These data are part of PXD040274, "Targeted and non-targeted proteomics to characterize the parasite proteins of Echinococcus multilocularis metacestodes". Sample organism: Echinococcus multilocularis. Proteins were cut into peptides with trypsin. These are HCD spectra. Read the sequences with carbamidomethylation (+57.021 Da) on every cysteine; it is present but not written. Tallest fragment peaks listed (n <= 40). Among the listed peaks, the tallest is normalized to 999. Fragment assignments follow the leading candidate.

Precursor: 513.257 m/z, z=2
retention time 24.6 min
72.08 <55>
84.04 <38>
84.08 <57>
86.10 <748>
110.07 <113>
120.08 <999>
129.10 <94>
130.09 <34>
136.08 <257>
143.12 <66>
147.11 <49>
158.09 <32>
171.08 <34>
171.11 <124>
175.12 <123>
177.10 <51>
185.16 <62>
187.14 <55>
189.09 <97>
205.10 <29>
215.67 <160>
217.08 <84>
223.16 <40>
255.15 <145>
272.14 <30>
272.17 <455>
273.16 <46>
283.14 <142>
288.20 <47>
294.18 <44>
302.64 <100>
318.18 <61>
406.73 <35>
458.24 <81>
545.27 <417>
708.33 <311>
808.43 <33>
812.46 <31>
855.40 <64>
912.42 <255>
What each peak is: 175.12 = y1, 272.17 = y2, 458.24 = y4, 545.27 = y5, 708.33 = y6, 855.40 = y7, 912.42 = y8, 171.11 = b2, 318.18 = b3, 158.09 = y1-NH3, 255.15 = y2-NH3, 143.12 = a2, 177.10 = internal GF-CO, 205.10 = internal GF, 84.04 = E-H2O immonium, 86.10 = L/I immonium, 120.08 = F immonium, 136.08 = Y immonium
Putative IDs: {"IGFYSGEPR": "near certain, 99%"}
Modifications: none; Elemental formula: C47H68N12O14; Bond coverage: 7 of 8; Source protein: long-chain-fatty-acid--CoA ligase (EmuJ_000078800, A0A087VXW2); Protein positions: 342-350; Organism: Echinococcus multilocularis; Stretches of unproven order: G6-E7